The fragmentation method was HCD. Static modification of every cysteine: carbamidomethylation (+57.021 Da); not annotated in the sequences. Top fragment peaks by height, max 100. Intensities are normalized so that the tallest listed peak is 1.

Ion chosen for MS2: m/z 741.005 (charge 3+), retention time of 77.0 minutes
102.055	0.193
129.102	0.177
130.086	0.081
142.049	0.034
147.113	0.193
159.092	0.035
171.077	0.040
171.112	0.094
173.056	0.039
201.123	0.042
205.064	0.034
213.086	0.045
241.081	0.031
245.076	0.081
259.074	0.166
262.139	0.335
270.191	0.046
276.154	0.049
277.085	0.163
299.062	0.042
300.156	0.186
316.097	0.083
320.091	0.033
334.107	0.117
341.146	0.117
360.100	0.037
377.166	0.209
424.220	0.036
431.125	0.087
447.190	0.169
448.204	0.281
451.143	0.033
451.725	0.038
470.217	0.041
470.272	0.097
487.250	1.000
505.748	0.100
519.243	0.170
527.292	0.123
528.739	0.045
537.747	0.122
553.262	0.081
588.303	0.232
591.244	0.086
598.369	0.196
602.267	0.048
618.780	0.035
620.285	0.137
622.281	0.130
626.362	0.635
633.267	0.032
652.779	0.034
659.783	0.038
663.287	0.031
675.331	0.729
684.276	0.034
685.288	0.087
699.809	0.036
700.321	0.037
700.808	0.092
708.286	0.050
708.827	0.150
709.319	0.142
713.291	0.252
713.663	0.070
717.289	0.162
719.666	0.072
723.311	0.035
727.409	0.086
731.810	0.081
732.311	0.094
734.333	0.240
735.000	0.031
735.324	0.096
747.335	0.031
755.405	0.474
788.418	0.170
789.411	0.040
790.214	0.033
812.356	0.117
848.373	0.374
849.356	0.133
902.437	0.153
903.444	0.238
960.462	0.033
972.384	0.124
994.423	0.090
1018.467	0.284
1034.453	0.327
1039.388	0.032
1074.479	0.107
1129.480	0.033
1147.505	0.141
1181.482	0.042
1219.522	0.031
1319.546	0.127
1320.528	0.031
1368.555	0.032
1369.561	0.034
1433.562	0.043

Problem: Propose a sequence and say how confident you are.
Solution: LREAGVEM(ox)GDEDDLSTPNEK (99%)

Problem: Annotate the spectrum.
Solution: y1 147.113; y2 276.154; y4 487.250; y5 588.303; y6 675.331; y7 788.418; y8 903.444; y9 1018.467; y10 1147.505; y12 1319.546; b2 270.191; b4 470.272; b5 527.292; b6 626.362; b7 755.405; b8 902.437; b8²⁺ 451.725; b10 1074.479; b10²⁺ 537.747; b11²⁺ 602.267; b12²⁺ 659.783; b13 1433.562; b13²⁺ 717.289; y1-H2O 129.102; y1-NH3 130.086; y4-NH3 470.217; b10-H2O²⁺ 528.739; b13-H2O²⁺ 708.286; a6 598.369; a7 727.409; precursor-CH4SO³⁺ 719.666; precursor-H2O³⁺ 735.000; precursor-NH3³⁺ 735.324; internal-GD 173.056; internal-LS 201.123; internal-M(ox)G 205.064; internal-DE 245.076; internal-EM(ox)-H2O 259.074; internal-EM(ox) 277.085; internal-EM(ox)G-H2O 316.097; internal-M(ox)GD 320.091; internal-EM(ox)G 334.107; internal-PNE 341.146; immonium E 102.055

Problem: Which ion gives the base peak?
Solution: That peak, m/z 487.250, is y4: the last 4 residues (PNEK), charge 1+.

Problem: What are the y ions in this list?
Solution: y1, y2, y4, y5, y6, y7, y8, y9, y10 and y12.

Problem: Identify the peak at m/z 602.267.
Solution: m/z 602.267 corresponds to b11²⁺, i.e. the first 11 residues (LREAGVEMGDE), charge 2+.

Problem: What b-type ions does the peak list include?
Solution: b2, b4, b5, b6, b7, b8, b10, b11, b12 and b13.